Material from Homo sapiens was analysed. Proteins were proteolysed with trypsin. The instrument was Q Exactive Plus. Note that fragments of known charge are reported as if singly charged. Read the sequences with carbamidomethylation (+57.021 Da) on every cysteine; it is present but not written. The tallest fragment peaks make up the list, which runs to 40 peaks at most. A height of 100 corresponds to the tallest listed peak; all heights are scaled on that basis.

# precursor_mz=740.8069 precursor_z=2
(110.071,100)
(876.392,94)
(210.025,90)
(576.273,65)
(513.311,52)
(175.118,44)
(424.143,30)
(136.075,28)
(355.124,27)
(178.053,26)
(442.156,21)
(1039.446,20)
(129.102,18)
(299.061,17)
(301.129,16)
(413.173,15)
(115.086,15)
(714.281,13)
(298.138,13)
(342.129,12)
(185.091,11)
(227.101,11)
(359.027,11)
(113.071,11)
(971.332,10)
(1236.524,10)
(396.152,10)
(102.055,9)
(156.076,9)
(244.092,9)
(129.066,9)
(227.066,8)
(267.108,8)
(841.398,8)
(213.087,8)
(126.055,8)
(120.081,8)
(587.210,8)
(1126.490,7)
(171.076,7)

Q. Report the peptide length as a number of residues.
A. Peptide length = 12 residues.

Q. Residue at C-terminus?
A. The residue is arginine (R).

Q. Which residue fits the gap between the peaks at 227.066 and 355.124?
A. The residue mass of glutamine (Q) is 128.059, which matches the gap of 128.058.

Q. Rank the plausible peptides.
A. [-17.0265]-QDQSYHYGQTDR
Chance of being right: 0.99

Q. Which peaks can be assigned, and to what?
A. y1 +R at 175.118; y5 at 576.273; y7 +HY at 876.392; y9 +SY at 1126.490; b2 +[-17.0265]-QD at 227.066; b3 +Q at 355.124; b4 +S at 442.156; b4-H2O at 424.143; b5-H2O at 587.210; internal-DQ at 244.092; internal-YH at 301.129; imm H at 110.071; imm Y at 136.075

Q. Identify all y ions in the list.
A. y1, y5, y7 and y9.

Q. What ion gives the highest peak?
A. Assignment for m/z 110.071: imm H, i.e. the immonium ion of histidine.